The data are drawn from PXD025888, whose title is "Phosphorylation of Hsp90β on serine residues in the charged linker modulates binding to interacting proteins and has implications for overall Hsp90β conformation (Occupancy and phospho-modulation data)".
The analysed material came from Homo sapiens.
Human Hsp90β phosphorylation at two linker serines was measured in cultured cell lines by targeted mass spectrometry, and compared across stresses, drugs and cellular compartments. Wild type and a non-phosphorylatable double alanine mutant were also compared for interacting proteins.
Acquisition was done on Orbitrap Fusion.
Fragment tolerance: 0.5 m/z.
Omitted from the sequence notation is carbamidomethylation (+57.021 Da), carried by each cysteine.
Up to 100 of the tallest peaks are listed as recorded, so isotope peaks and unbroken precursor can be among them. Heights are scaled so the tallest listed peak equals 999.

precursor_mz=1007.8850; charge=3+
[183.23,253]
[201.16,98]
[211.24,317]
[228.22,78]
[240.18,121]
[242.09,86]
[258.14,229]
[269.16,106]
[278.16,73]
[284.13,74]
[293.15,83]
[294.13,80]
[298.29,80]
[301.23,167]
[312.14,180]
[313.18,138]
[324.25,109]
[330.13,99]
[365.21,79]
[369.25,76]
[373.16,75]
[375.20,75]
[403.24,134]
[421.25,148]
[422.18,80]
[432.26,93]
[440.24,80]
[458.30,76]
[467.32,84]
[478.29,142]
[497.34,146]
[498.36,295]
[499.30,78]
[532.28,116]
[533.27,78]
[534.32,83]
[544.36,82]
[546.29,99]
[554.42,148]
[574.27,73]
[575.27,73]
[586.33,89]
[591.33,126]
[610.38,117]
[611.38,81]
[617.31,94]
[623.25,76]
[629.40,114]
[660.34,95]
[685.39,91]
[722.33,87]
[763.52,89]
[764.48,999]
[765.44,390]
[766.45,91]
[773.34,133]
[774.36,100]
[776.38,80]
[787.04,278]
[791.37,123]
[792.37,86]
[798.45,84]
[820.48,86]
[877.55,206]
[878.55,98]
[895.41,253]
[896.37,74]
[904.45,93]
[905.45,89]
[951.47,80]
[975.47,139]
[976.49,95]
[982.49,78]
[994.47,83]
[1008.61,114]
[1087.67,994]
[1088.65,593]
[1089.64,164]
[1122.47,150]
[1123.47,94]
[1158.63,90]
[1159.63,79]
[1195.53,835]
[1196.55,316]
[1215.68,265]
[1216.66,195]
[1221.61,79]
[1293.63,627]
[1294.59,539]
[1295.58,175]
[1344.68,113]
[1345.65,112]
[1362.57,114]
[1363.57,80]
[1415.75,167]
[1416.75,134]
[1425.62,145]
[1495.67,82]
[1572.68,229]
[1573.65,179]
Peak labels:
* 467.32 = y4+
* 554.42 = y5+ +S
* 764.48 = y7+ +PI
* 877.55 = y8+ +I
* 1087.67 = y10+ +PI
* 544.36 = y10++
* 1158.63 = y11+ +A
* 1215.68 = y12+ +G
* 1344.68 = y13+ +E
* 1415.75 = y14+ +A
* 258.14 = b2+ +EQ
* 421.25 = b3+ +Y
* 211.24 = b3++
* 791.37 = b6+ +EQI
* 904.45 = b7+ +L
* 975.47 = b8+ +A
* 1122.47 = b9+ +F
* 1221.61 = b10+ +V
* 403.24 = b3-H2O+
* 532.28 = b4-H2O+
* 773.34 = b6-H2O+
* 765.44 = y7+ 13C
* 878.55 = y8+ 13C
* 976.49 = b8+ 13C
* 1088.65 = y10+ 13C
* 1123.47 = b9+ 13C
* 1159.63 = y11+ 13C
* 1216.66 = y12+ 13C
* 1345.65 = y13+ 13C
* 1416.75 = y14+ 13C
Sequence: EQYEQILAFVQGTVAEGAPIIPISAQLK(+8)
Estimated confidence: 99%
Modifications: a heavy SILAC label on K28 | Calculated mass: 3020.6314 Da | Explained intensity: 41%